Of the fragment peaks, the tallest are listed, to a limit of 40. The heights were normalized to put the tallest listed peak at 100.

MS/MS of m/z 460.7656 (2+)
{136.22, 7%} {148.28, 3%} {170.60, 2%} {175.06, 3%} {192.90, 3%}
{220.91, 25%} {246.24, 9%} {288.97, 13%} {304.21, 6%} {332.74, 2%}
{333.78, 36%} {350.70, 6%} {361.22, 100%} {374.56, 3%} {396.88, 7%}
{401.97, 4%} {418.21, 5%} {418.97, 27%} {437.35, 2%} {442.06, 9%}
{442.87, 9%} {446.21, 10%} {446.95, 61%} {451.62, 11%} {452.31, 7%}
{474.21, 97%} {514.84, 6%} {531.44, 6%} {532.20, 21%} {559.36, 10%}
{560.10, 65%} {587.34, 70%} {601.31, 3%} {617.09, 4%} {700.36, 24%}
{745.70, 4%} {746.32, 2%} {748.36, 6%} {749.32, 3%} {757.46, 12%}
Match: YGLLIGER (secure, 99%)
PTMs: none
Monoisotopic mass: 919.5127 Da
Share of listed intensity explained: 72%
Backbone bonds with an ion: 7 of 7
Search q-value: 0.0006
Protein's organism: Trichococcus patagoniensis
Neutral mass: 919.517 Da
Residues whose order the peaks leave open: none
Fragment matches: 175.06 = y1, 192.90 = a2, 220.91 = b2, 304.21 = y2, 350.70 = y6++, 361.22 = y3, 446.95 = b4, 451.62 = precursor-H2O++, 474.21 = y4, 532.20 = a5, 560.10 = b5, 587.34 = y5, 700.36 = y6, 746.32 = b7, 757.46 = y7

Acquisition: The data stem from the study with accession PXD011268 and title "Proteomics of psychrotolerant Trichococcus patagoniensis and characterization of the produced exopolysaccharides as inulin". The origin of the sample is Trichococcus patagoniensis. Sample details: strain: DSM 18806T; material: cells; treatment: growth at 0 °C; extract: French press lysate, in-gel tryptic digest; fraction: gel slice c. The protease here was trypsin. Recorded with CID fragmentation (instrument: LTQ Orbitrap). Fragments were measured at unit resolution, so match them within 0.5 m/z.